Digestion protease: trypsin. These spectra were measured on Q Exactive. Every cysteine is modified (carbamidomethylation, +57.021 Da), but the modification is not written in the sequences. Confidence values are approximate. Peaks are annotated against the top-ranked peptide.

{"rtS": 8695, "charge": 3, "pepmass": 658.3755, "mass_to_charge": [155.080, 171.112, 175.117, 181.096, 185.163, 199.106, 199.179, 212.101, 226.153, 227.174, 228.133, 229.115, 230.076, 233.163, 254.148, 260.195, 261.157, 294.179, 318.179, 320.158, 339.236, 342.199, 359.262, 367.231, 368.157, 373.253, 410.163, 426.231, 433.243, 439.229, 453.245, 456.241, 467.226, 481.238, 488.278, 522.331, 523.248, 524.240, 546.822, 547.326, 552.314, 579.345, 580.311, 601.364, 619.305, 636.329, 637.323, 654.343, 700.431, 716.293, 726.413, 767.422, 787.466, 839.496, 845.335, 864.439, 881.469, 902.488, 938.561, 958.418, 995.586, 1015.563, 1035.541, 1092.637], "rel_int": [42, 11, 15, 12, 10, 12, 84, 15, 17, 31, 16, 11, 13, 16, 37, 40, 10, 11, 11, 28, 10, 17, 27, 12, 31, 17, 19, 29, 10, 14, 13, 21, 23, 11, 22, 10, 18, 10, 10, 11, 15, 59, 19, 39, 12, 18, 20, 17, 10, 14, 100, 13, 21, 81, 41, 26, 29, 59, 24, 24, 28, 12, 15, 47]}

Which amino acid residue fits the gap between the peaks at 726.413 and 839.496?
Measured gap 113.083 versus residue mass 113.084: a match to leucine or isoleucine (L/I).

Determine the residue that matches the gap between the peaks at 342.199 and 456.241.
A gap of 114.042 fits asparagine (N), residue mass 114.043.

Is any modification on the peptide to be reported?
No reportable modification.

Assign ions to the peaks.
y2 +LK (260.195), y3 +V (359.262), y5 +GY (579.345), y6 +F (726.413), y7 +I (839.496), y8 +V (938.561), y9 +G (995.586), y10 +P (1092.637), y10++ (546.822), b2 +II (227.174), b3 +D (342.199), b4 +N (456.241), b6 +PT (654.343), b7 +L (767.422), b8 +N (881.469), b10 +PG (1035.541), b6-H2O (636.329), b8-NH3 (864.439), a2 (199.179), internal PG (155.080), internal PT-CO (171.112), internal PT-H2O (181.096), internal PT (199.106), internal NP (212.101), internal LN (228.133), internal ID (229.115), internal DN (230.076), internal IF-CO (233.163), internal PGV (254.148), internal IF (261.157), internal IFG (318.179), internal GYV (320.158), internal PGVI (367.231), internal FGY (368.157), internal NPTL (426.231), internal GYVL (433.243), internal FGYV (467.226), internal IFGY (481.238), y10++ iso1 (547.326)

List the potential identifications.
* IIDNPTLNPGVIFGYVLK, 99%

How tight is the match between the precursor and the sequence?
Theory gives m/z 658.3751; the error is then +0.7 ppm.

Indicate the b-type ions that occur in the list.
b2, b3, b4, b6, b7, b8 and b10.